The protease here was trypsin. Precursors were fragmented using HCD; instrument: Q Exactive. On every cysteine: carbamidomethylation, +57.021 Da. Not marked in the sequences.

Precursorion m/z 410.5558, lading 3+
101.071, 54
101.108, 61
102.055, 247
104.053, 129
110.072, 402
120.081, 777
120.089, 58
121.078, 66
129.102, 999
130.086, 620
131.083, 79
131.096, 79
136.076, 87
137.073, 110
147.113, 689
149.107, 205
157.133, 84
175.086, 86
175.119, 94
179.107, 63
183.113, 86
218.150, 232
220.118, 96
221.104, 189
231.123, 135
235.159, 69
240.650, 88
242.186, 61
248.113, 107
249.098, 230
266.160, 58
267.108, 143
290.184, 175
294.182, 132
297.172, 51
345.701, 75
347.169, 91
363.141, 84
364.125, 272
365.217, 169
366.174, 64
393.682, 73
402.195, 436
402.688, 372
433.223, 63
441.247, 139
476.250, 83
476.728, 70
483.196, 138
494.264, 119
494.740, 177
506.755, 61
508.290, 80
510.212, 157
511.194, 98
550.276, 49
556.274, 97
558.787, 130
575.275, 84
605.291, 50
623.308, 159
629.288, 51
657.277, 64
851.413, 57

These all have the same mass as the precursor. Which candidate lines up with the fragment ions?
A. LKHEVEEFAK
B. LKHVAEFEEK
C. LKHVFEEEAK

The peptide is LKHEVEEFAK (A). Matched b and y ions per candidate: 13 for A, 5 for B and 7 for C.

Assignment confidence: 99%
Assignments: 101.11 -> imm. K | 102.06 -> imm. E | 110.07 -> imm. H | 120.08 -> imm. F | 129.10 -> y1-H2O | 130.09 -> y1-NH3 | 147.11 -> y1 | 183.11 -> y3(2+) | 218.15 -> y2 | 242.19 -> b2 | 365.22 -> y3 | 433.22 -> b7(2+) | 476.25 -> y4-H2O | 494.26 -> y4 | 494.74 -> y8(2+) | 506.76 -> b8(2+) | 508.29 -> b4 | 550.28 -> y9-NH3(2+) | 558.79 -> y9(2+) | 605.29 -> y5-H2O | 623.31 -> y5 | 851.41 -> y7